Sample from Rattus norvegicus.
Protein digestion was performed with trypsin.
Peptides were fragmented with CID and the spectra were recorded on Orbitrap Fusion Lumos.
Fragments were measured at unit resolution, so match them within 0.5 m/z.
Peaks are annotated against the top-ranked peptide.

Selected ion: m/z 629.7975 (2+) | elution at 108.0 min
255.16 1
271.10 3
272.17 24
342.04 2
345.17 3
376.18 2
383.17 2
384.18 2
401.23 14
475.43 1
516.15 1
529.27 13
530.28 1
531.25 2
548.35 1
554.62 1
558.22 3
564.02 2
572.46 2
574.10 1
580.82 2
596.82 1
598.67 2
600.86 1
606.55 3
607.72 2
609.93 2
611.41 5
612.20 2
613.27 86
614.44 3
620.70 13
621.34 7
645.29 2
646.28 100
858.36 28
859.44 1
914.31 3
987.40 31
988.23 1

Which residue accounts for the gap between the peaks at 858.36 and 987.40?
Subtraction gives 129.04, which matches the residue mass of glutamate (E) (129.04).

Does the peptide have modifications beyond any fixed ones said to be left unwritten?
Yes, it has a TMT 6/10/11-plex tag on the N-terminus.

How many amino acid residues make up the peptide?
A total of 8 residues.

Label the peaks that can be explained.
272.17 (y2 +PR); 401.23 (y3 +E); 613.27 (y5 +PD); 914.31 (y7 +WD); 345.17 (b1 +(tmt)-D); 646.28 (b3 +WD); 858.36 (b5 +PD); 987.40 (b6 +E); 383.17 (y3-H2O); 620.70 (precursor-H2O++); 614.44 (y5 iso1); 859.44 (b5 iso1); 988.23 (b6 iso1)

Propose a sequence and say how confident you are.
(tmt)-DWDPDEPR
Assignment confidence: very strong
Close rivals: -

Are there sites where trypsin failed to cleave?
It has none.